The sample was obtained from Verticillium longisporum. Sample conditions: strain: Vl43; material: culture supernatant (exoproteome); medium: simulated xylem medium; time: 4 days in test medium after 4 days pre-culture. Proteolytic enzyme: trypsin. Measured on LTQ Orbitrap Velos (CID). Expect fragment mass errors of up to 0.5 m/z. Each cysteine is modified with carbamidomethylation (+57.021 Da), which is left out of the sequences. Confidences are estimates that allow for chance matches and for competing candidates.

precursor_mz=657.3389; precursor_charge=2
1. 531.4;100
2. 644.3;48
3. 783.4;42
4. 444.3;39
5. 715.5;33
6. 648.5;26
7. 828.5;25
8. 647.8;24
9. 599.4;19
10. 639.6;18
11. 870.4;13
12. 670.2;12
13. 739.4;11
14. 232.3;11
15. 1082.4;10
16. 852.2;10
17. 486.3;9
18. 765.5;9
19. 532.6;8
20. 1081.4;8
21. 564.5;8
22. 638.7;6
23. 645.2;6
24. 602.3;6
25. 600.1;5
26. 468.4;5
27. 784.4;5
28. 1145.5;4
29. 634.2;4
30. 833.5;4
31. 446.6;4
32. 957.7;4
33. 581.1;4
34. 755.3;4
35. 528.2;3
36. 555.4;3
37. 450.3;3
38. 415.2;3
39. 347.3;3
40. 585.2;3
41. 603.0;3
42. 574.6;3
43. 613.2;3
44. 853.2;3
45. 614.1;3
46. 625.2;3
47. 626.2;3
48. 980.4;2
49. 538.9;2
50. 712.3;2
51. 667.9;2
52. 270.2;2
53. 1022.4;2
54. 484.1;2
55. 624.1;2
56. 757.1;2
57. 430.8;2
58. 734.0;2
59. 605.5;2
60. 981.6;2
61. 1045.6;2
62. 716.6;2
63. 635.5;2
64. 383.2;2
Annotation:
232.3: y2+ +GR
347.3: y3+ +D
444.3: y4+ +P
531.4: y5+ +S
644.3: y6+ +L
715.5: y7+ +A
828.5: y8+ +I
957.7: y9+ +E
1145.5: y11+ +TS
270.2: b3+ +APT
486.3: b5+ +SE
599.4: b6+ +I
670.2: b7+ +A
783.4: b8+ +L
870.4: b9+ +S
1082.4: b11+ +PD
765.5: b8-H2O+
648.5: prec-H2O++
532.6: y5+ M+1
645.2: y6+ M+1
716.6: y7+ M+1
784.4: b8+ M+1
Candidate: APTSEIALSPDGR (prob. 99%)
Molecular formula: C55H92N16O21; Monoisotopic mass: 1312.6623 Da; Precursor error: +0.7 ppm; Share of listed intensity explained: 69%; Precursor neutral mass: 1312.663 Da